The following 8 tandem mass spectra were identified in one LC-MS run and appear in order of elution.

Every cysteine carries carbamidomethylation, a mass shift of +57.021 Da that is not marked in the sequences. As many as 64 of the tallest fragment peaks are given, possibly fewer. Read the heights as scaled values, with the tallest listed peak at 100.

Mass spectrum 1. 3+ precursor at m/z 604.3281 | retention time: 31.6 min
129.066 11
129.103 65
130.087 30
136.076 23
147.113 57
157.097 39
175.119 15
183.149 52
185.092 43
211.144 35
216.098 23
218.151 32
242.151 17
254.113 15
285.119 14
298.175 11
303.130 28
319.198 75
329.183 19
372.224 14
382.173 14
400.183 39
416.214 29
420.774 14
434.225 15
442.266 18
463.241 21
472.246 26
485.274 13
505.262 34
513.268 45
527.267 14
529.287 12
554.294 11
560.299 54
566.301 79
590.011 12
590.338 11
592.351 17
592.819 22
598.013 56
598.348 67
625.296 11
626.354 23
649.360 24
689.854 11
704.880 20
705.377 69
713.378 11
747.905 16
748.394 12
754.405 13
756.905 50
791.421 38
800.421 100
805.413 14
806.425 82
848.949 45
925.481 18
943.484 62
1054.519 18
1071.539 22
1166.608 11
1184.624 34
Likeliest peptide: LPSSQILQHTTVADTAK selected as M+1 [near certain, 99%]
Modified residues: none
Backbone bonds with an ion: 14 of 16
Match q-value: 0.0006
Explained peaks:
y(15)(2+) 800.42
y(8) 806.43
y(16)(3+) 566.30
y(3) 319.20
y(7) 705.38
y(1)-H2O 129.10
y(9) 943.48
y(1) 147.11
a(2) 183.15
y(14)(2+) 756.91
y(16)(2+) 848.95
b(5) 513.27
internal PS 185.09
internal PS-CO 157.10
internal PSSQ 400.18
y(15)-H2O(2+) 791.42
b(2) 211.14
y(5) 505.26
y(11) 1184.62
y(2) 218.15
y(1)-NH3 130.09
y(4)-H2O 416.21
internal SSQ 303.13
y(9)(2+) 472.25
y(12)(2+) 649.36
b(6) 626.35
internal SQ 216.10
y(10) 1071.54
y(11)(2+) 592.82
y(9)-H2O(2+) 463.24
y(13)-NH3(2+) 704.88
internal SQI 329.18
y(9)-H2O 925.48
y(10)-NH3 1054.52
internal SQIL 442.27
internal QI 242.15
y(14)-H2O(2+) 747.91
y(4) 434.23
y(10)-H2O(2+) 527.27
internal SSQ-H2O 285.12
a(5) 485.27
y(14)-NH3(2+) 748.39
b(3) 298.18
y(11)-H2O 1166.61

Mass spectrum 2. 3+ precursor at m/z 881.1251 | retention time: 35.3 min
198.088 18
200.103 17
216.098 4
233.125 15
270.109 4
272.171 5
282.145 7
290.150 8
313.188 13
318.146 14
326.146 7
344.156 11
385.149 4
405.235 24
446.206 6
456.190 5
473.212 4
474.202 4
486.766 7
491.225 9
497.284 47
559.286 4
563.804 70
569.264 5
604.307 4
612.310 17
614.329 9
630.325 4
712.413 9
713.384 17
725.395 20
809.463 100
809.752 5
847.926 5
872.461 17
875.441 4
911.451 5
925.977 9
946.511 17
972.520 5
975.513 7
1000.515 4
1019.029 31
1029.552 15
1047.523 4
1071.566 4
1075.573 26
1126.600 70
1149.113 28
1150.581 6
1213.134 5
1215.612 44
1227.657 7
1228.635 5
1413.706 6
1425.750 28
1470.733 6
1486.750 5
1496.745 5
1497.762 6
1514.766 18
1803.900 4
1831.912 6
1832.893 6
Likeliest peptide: GSAQFLSVRPGDPTTPGYPSKPGAPR selected as M+1 [near certain, 99%]
Modified residues: none
Backbone bonds with an ion: 16 of 25
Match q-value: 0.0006
Explained peaks:
y(8) 809.46
y(11)(2+) 563.80
y(11) 1126.60
y(5) 497.28
b(12) 1215.61
y(20)(2+) 1019.03
y(14) 1425.75
y(22)(2+) 1149.11
y(21)(2+) 1075.57
y(8)(2+) 405.24
b(3)-H2O 198.09
b(15) 1514.77
internal AQ 200.10
b(9) 946.51
y(14)(2+) 713.38
y(10) 1029.55
internal PGY 318.15
internal PSK 313.19
b(4) 344.16
b(5) 491.23
y(12)(2+) 614.33
y(7) 712.41
y(18)(2+) 925.98
y(12) 1227.66
b(4)-H2O 326.15
y(9)(2+) 486.77
y(19)(2+) 975.51
b(18) 1831.91
b(14) 1413.71
y(17)(2+) 847.93
b(15)-H2O 1496.75
y(23)(2+) 1213.13
y(9) 972.52
y(2) 272.17
internal PGYPSK 630.33
b(5)-H2O 473.21
b(5)-NH3 474.20
b(6) 604.31
b(3) 216.10
internal PGD 270.11
a(18) 1803.90

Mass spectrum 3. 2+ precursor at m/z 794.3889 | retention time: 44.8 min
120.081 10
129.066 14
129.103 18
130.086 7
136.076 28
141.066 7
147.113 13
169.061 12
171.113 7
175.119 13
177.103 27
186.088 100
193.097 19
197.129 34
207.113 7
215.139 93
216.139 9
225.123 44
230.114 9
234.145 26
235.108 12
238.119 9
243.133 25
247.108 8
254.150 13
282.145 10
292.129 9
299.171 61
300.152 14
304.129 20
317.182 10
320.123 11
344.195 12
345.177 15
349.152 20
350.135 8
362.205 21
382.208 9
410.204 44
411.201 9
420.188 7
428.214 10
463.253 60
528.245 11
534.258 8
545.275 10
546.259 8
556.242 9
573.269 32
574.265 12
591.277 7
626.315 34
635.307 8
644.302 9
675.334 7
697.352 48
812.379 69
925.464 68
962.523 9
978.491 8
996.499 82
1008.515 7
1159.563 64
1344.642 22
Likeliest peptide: ELGQYALDAYTQSK selected as M+1 [near certain, 99%]
Modified residues: none
Backbone bonds with an ion: 12 of 13
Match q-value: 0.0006
Taxon: Verticillium dahliae
Explained peaks:
internal GQ 186.09
a(2) 215.14
y(9) 996.50
y(7) 812.38
y(8) 925.46
y(10) 1159.56
internal LGQ 299.17
y(4) 463.25
y(6) 697.35
b(2)-H2O 225.12
b(4)-H2O 410.20
y(5) 626.32
b(5)-H2O 573.27
imm Y 136.08
y(2) 234.15
b(2) 243.13
y(12) 1344.64
y(3) 362.21
internal GQY 349.15
y(1)-H2O 129.10
y(3)-NH3 345.18
b(3) 300.15
y(1) 147.11
internal YA 235.11
y(3)-H2O 344.20
b(3)-H2O 282.15
b(4) 428.21
internal QY 292.13
internal TQ 230.11
y(9)-H2O 978.49
internal DAY 350.14
y(11)-H2O(2+) 635.31
b(5) 591.28
internal LG 171.11
y(1)-NH3 130.09
internal GQYA 420.19
internal YA-CO 207.11

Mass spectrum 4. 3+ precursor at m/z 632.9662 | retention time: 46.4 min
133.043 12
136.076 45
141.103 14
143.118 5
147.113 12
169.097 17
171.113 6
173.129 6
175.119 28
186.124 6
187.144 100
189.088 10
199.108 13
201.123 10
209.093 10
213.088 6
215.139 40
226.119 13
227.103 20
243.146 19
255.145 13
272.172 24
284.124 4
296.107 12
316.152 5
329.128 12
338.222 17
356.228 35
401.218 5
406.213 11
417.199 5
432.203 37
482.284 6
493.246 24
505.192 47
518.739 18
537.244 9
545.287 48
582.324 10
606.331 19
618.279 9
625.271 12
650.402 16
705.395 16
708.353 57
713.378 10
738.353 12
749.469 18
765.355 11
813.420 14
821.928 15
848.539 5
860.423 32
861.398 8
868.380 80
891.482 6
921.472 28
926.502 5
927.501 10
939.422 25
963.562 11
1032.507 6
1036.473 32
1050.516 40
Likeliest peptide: NKLPEYDPACYLCPR selected as M+1 [near certain, 99%]
Modified residues: only the fixed ones
Backbone bonds with an ion: 11 of 14
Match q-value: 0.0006
Explained peaks:
y(6) 868.38
y(5) 708.35
y(4) 545.29
internal PEYD 505.19
imm Y 136.08
y(3) 432.20
b(3) 356.23
b(7) 860.42
y(8) 1036.47
y(1) 175.12
y(7) 939.42
y(2) 272.17
internal PE 227.10
b(2) 243.15
y(8)(2+) 518.74
internal PA 169.10
b(3)-H2O 338.22
internal PA-CO 141.10
y(2)-NH3 255.15
b(2)-NH3 226.12
internal PE-CO 199.11
internal PAC 329.13
imm C(cam) 133.04
b(5) 582.32
internal PE-H2O 209.09
b(14)(2+) 861.40
internal DP 213.09
internal DPA 284.12

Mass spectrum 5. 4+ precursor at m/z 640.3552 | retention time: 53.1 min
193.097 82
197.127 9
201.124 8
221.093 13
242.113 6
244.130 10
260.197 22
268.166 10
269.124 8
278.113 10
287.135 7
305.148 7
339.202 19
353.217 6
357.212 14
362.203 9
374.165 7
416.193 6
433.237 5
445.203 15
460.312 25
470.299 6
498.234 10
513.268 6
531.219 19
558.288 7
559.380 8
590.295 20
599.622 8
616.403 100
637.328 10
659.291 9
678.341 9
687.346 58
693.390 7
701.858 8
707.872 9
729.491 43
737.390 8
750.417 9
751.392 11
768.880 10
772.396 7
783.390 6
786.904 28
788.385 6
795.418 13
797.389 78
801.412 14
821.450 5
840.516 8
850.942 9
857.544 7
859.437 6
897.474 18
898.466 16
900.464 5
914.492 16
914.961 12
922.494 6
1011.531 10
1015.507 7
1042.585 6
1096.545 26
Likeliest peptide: ASTNALKDLKPGNFDQQLGVSIIK selected as M+1 [near certain, 99%]
Modified residues: none
Backbone bonds with an ion: 13 of 23
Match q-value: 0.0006
Explained peaks:
y(6) 616.40
y(7) 729.49
b(15)(2+) 786.90
y(4) 460.31
y(2) 260.20
internal PGNFD 531.22
b(9)-NH3 897.47
b(9) 914.49
b(5) 445.20
internal LKD 357.21
b(8) 801.41
b(17)(2+) 914.96
internal GVS 244.13
y(5) 559.38
internal PGN 269.12
y(8)-NH3 840.52
b(4) 374.17
y(8) 857.54
b(6) 558.29
internal TNA 287.14
b(3)-H2O 242.11
b(10) 1042.59
internal LKDL 470.30
internal PGNF 416.19

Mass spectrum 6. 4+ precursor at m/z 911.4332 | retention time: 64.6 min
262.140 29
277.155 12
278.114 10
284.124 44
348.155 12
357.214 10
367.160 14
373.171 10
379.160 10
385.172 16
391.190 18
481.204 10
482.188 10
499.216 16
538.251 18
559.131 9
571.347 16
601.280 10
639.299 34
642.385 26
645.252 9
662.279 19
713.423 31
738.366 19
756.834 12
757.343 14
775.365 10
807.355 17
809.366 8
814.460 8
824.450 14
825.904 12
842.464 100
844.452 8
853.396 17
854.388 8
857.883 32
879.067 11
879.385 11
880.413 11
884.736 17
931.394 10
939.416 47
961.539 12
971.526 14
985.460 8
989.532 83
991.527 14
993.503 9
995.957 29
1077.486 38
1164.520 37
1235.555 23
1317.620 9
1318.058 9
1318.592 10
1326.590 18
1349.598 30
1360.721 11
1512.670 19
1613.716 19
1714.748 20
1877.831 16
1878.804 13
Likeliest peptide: KIDTLAAEFPADTNYLYTTYNASSHDVTFEDK selected as M+2 [near certain, 99%]
Modified residues: none
Backbone bonds with an ion: 20 of 31
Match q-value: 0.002
Explained peaks:
b(8) 842.46
b(9) 989.53
y(16)(2+) 939.42
internal PAD 284.12
y(9) 1077.49
y(10) 1164.52
y(5) 639.30
y(15)(2+) 857.88
b(7) 713.42
y(12) 1349.60
y(17)(2+) 995.96
y(2) 262.14
b(6) 642.39
y(11) 1235.56
y(15) 1714.75
y(13) 1512.67
internal PADTNY 662.28
y(6) 738.37
y(14) 1613.72
y(4) 538.25
y(23)(2+) 1326.59
y(23)(3+) 884.74
y(14)(2+) 807.36
y(7) 853.40
internal PADTN 499.22
b(5) 571.35
internal PADT 385.17
y(16) 1877.83
b(8)-H2O 824.45
b(9)-H2O 971.53
y(13)(2+) 756.83
b(15)(2+) 825.90
a(9) 961.54
internal AEF 348.16
internal YL 277.16
internal TNY 379.16
y(3)-H2O 373.17
b(3) 357.21
internal NY 278.11
b(24)-NH3(2+) 1317.62

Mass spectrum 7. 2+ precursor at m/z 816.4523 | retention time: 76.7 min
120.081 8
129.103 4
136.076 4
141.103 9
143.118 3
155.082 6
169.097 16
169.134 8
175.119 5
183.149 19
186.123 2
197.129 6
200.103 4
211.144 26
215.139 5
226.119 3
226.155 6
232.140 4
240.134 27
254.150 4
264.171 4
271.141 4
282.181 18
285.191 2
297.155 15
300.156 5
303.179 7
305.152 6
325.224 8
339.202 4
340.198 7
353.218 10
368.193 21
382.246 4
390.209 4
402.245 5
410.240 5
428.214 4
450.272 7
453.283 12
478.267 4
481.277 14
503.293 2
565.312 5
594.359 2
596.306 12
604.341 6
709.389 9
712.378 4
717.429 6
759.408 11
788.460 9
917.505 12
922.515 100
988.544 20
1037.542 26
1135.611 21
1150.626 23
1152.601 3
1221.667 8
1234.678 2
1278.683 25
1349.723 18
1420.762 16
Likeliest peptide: ELGPVFAEALTIAGSR selected as M+1 [near certain, 99%]
Modified residues: none
Backbone bonds with an ion: 11 of 15
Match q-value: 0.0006
Explained peaks:
y(11) 1135.61
y(10) 988.54
y(9) 917.51
y(8) 788.46
imm F 120.08
y(7) 717.43
y(6) 604.34
y(1) 175.12
a(2) 215.14
b(3) 300.16
y(4) 390.21
b(5)-H2O 478.27
y(5) 503.29
y(12) 1234.68

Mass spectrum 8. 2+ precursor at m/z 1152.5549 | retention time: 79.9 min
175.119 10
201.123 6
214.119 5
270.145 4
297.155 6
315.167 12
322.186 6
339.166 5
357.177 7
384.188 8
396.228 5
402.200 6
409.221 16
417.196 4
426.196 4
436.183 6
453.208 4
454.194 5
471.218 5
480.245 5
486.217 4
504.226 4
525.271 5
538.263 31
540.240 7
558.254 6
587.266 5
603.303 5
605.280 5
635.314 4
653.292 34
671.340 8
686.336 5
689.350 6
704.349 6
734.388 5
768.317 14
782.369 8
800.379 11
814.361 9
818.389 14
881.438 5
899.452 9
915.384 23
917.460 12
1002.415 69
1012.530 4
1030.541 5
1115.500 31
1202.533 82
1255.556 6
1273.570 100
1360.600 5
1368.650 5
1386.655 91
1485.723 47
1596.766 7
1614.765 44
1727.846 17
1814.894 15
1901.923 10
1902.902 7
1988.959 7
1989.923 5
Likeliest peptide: GGVTSSSLEVLASLSFDDESFR selected as M+1 [near certain, 99%]
Modified residues: none
Backbone bonds with an ion: 19 of 21
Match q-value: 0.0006
Explained peaks:
y(11) 1273.57
y(12) 1386.66
y(10) 1202.53
y(8) 1002.42
y(13) 1485.72
y(14) 1614.77
y(5) 653.29
y(4) 538.26
y(9) 1115.50
y(7) 915.38
y(15) 1727.85
y(3) 409.22
y(16) 1814.89
b(9) 818.39
y(6) 768.32
b(4) 315.17
b(10) 917.46
b(9)-H2O 800.38
y(1) 175.12
y(17) 1901.92
b(10)-H2O 899.45
b(8)-H2O 671.34
b(5)-H2O 384.19
y(14)-H2O 1596.77
y(18) 1988.96
internal VT 201.12
b(7)-H2O 558.25
b(4)-H2O 297.16
y(2) 322.19
b(5) 402.20
b(8) 689.35
y(11)-H2O 1255.56
b(11) 1030.54
y(12)-H2O 1368.65
b(3) 214.12
b(6)-H2O 471.22
internal SSLE 417.20
b(11)-H2O 1012.53

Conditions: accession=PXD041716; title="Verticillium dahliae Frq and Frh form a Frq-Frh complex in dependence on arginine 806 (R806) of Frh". Sample origin: Verticillium dahliae JR2. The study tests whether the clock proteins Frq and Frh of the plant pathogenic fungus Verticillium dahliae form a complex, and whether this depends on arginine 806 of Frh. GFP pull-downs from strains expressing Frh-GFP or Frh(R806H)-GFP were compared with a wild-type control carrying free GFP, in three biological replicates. The sample: strain: JR2; material: mycelium; medium: simulated xylem medium (liquid); time: 2 days. The peptides come from proteins digested with trypsin. For these measurements the instrument was Q Exactive HF and fragmentation was done by HCD.